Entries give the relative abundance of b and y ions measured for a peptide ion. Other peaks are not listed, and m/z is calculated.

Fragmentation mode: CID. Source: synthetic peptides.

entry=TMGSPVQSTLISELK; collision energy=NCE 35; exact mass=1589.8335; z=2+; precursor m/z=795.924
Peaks
1. (233.10,3) "b2"
2. (260.20,3) "y2"
3. (377.15,11) "b4"
4. (389.24,3) "y3"
5. (402.25,8) "y7 2+"
6. (445.76,1) "y8 2+"
7. (474.20,2) "b5"
8. (476.27,24) "y4"
9. (509.79,2) "y9 2+"
10. (573.27,6) "b6"
11. (589.36,9) "y5"
12. (607.85,47) "y11 2+"
13. (651.37,14) "y12 2+"
14. (679.88,29) "y13 2+"
15. (701.33,8) "b7"
16. (702.44,13) "y6"
17. (745.40,8) "y14 2+"
18. (788.36,5) "b8"
19. (803.49,14) "y7"
20. (889.41,5) "b9"
21. (890.52,30) "y8"
22. (1002.49,6) "b10"
23. (1018.58,29) "y9"
24. (1115.58,10) "b11"
25. (1117.65,6) "y10"
26. (1202.61,3) "b12"
27. (1214.70,100) "y11"
28. (1301.73,6) "y12"
29. (1331.65,6) "b13"
30. (1358.75,29) "y13"
31. (1444.74,3) "b14"

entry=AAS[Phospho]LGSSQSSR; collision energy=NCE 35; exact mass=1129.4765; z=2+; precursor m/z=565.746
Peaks
1. (175.12,3) "y1"
2. (262.15,11) "y2"
3. (310.08,8) "b3"
4. (326.16,8) "y6 2+"
5. (349.18,23) "y3"
6. (354.67,2) "y7 2+"
7. (411.21,3) "y8 2+"
8. (423.16,2) "b4"
9. (477.24,18) "y4"
10. (480.19,6) "b5"
11. (494.71,15) "y9 2+"
12. (530.23,5) "y10 2+"
13. (651.31,34) "y6"
14. (708.33,100) "y7"
15. (782.31,2) "b8"
16. (821.41,16) "y8"
17. (869.34,4) "b9"
18. (988.41,6) "y9"

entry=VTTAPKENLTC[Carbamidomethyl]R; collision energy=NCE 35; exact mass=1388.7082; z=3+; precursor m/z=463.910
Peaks
1. (201.12,17) "b2"
2. (436.20,7) "y3"
3. (509.26,20) "y8 2+"
4. (544.78,10) "y9 2+"
5. (595.30,100) "y10 2+"
6. (645.83,17) "y11 2+"

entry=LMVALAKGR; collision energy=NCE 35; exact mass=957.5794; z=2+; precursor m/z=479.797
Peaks
1. (175.12,3) "y1"
2. (216.14,1) "y4 2+"
3. (232.14,9) "y2"
4. (245.13,37) "b2"
5. (272.68,5) "y5 2+"
6. (308.20,15) "y6 2+"
7. (344.20,17) "b3"
8. (357.73,100) "y7 2+"
9. (360.24,19) "y3"
10. (392.74,1) "b8 2+"
11. (415.24,14) "b4"
12. (423.25,34) "y8 2+"
13. (431.27,51) "y4"
14. (528.32,7) "b5"
15. (544.36,40) "y5"
16. (599.36,6) "b6"
17. (615.39,61) "y6"
18. (714.46,63) "y7"
19. (727.45,1) "b7"
20. (784.47,2) "b8"
21. (845.50,3) "y8"

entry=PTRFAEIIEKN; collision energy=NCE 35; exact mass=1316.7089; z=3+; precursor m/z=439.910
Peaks
1. (133.06,3) "y1"
2. (199.11,10) "b2"
3. (252.14,35) "y4 2+"
4. (261.16,9) "y2"
5. (287.16,8) "b5 2+"
6. (308.69,39) "y5 2+"
7. (351.68,39) "b6 2+"
8. (355.21,3) "b3"
9. (373.21,7) "y6 2+"
10. (390.20,72) "y3"
11. (408.73,92) "y7 2+"
12. (464.77,28) "b8 2+"
13. (482.26,1) "y8 2+"
14. (502.28,5) "b4"
15. (503.28,100) "y4"
16. (529.29,7) "b9 2+"
17. (560.31,3) "y9 2+"
18. (573.31,10) "b5"
19. (593.33,30) "b10 2+"
20. (616.37,26) "y5"
21. (702.36,51) "b6"
22. (745.41,3) "y6"
23. (815.44,31) "b7"
24. (816.45,16) "y7"
25. (928.53,2) "b8"
26. (1057.57,3) "b9"

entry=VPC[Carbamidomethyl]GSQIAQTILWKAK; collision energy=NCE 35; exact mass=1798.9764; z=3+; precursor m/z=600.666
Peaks
1. (323.21,9) "y5 2+"
2. (357.16,6) "b3"
3. (430.27,9) "y7 2+"
4. (494.30,6) "y8 2+"
5. (529.82,19) "y9 2+"
6. (532.32,22) "y4"
7. (586.36,3) "y10 2+"
8. (629.27,16) "b6"
9. (645.41,44) "y5"
10. (693.91,6) "y12 2+"
11. (722.42,22) "y13 2+"
12. (742.36,19) "b7"
13. (758.49,19) "y6"
14. (802.43,100) "y14 2+"
15. (813.39,12) "b8"
16. (827.44,9) "b15 2+"
17. (850.96,50) "y15 2+"
18. (859.54,22) "y7"
19. (941.45,6) "b9"
20. (987.60,9) "y8"
21. (1042.50,3) "b10"
22. (1058.64,3) "y9"

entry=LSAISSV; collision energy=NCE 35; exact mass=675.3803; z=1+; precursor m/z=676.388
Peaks
1. (201.12,11) "b2"
2. (205.12,2) "y2"
3. (272.16,48) "b3"
4. (292.15,9) "y3"
5. (385.24,87) "b4"
6. (405.23,29) "y4"
7. (472.28,83) "b5"
8. (476.27,38) "y5"
9. (559.31,100) "b6"
10. (563.30,24) "y6"

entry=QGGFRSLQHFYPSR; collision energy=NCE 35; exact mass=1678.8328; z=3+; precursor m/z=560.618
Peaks
1. (359.20,30) "y3"
2. (403.70,50) "y6 2+"
3. (467.73,20) "y7 2+"
4. (506.26,50) "b9 2+"
5. (522.27,90) "y4"
6. (524.27,10) "y8 2+"
7. (579.79,40) "b10 2+"
8. (661.33,20) "b11 2+"
9. (669.34,100) "y5"
10. (719.37,10) "y11 2+"
11. (747.88,20) "y12 2+"
12. (776.39,30) "y13 2+"
13. (806.39,30) "y6"
14. (874.45,30) "b8"

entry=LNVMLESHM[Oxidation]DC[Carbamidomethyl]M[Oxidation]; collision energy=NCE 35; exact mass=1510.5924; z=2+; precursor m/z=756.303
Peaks
1. (228.13,7) "b2"
2. (326.08,36) "y2"
3. (327.20,25) "b3"
4. (441.11,23) "y3"
5. (458.24,35) "b4"
6. (527.69,35) "y8 2+"
7. (571.33,50) "b5"
8. (588.15,11) "y4"
9. (642.74,25) "y10 2+"
10. (673.78,37) "b11 2+"
11. (700.37,62) "b6"
12. (725.21,100) "y5"
13. (787.40,6) "b7"
14. (812.24,90) "y6"
15. (924.46,23) "b8"
16. (941.28,93) "y7"
17. (1054.36,50) "y8"
18. (1071.50,12) "b9"
19. (1185.40,31) "y9"
20. (1186.52,80) "b10"
21. (1284.47,14) "y10"
22. (1346.55,29) "b11"

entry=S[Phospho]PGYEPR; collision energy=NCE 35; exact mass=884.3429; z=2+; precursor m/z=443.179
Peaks
1. (175.12,4) "y1"
2. (265.06,21) "b2"
3. (272.17,55) "y2"
4. (282.64,3) "y4 2+"
5. (311.15,3) "y5 2+"
6. (322.08,14) "b3"
7. (359.68,11) "y6 2+"
8. (401.21,100) "y3"
9. (485.14,59) "b4"
10. (564.28,49) "y4"
11. (614.19,22) "b5"
12. (621.30,35) "y5"
13. (711.24,3) "b6"
14. (718.35,2) "y6"

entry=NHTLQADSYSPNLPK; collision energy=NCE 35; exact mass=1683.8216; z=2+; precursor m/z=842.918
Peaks
1. (244.17,14) "y2"
2. (252.11,28) "b2"
3. (353.16,22) "b3"
4. (357.25,8) "y3"
5. (453.24,3) "y8 2+"
6. (466.24,19) "b4"
7. (471.29,6) "y4"
8. (559.25,11) "b10 2+"
9. (568.35,67) "y5"
10. (594.30,31) "b5"
11. (610.30,33) "y11 2+"
12. (655.38,61) "y6"
13. (664.80,6) "b12 2+"
14. (665.34,36) "b6"
15. (666.84,8) "y12 2+"
16. (717.37,14) "y13 2+"
17. (721.34,14) "b13 2+"
18. (769.87,6) "b14 2+"
19. (780.36,50) "b7"
20. (785.90,39) "y14 2+"
21. (818.44,25) "y7"
22. (867.40,11) "b8"
23. (905.47,75) "y8"
24. (1020.50,75) "y9"
25. (1030.46,31) "b9"
26. (1091.54,100) "y10"
27. (1117.49,42) "b10"
28. (1219.60,83) "y11"
29. (1328.59,8) "b12"
30. (1332.68,83) "y12"
31. (1433.73,89) "y13"
32. (1441.67,72) "b13"

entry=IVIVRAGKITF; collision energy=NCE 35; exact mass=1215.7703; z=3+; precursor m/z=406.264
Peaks
1. (166.09,1) "y1"
2. (213.16,14) "b2"
3. (446.27,7) "y8 2+"
4. (502.82,100) "y9 2+"
5. (552.35,23) "y10 2+"

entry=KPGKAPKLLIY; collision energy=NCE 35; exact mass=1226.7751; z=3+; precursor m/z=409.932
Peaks
1. (182.08,17) "y1"
2. (295.17,1) "y2"
3. (373.74,3) "y6 2+"
4. (467.32,4) "b9 2+"
5. (523.86,100) "b10 2+"
6. (550.35,9) "y10 2+"

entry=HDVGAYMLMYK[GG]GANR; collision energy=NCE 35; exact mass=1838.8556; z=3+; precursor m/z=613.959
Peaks
1. (175.12,1) "y1"
2. (253.09,6) "b2"
3. (289.16,8) "y2"
4. (322.15,2) "b6 2+"
5. (330.18,6) "y5 2+"
6. (352.16,2) "b3"
7. (360.20,9) "y3"
8. (387.67,11) "b7 2+"
9. (409.18,2) "b4"
10. (411.71,28) "y6 2+"
11. (417.22,100) "y4"
12. (444.21,22) "b8 2+"
13. (477.23,33) "y7 2+"
14. (480.22,6) "b5"
15. (509.73,9) "b9 2+"
16. (533.78,15) "y8 2+"
17. (591.26,6) "b10 2+"
18. (599.30,6) "y9 2+"
19. (643.28,31) "b6"
20. (659.36,45) "y5"
21. (680.83,2) "y10 2+"
22. (712.33,19) "b11 2+"
23. (716.35,2) "y11 2+"
24. (740.84,1) "b12 2+"
25. (744.86,6) "y12 2+"
26. (774.32,56) "b7"
27. (776.36,11) "b13 2+"
28. (794.39,17) "y13 2+"
29. (822.42,57) "y6"
30. (833.38,11) "b14 2+"
31. (851.91,10) "y14 2+"
32. (887.41,55) "b8"
33. (953.46,27) "y7"
34. (1018.45,39) "b9"
35. (1066.55,5) "y8"
36. (1181.51,9) "b10"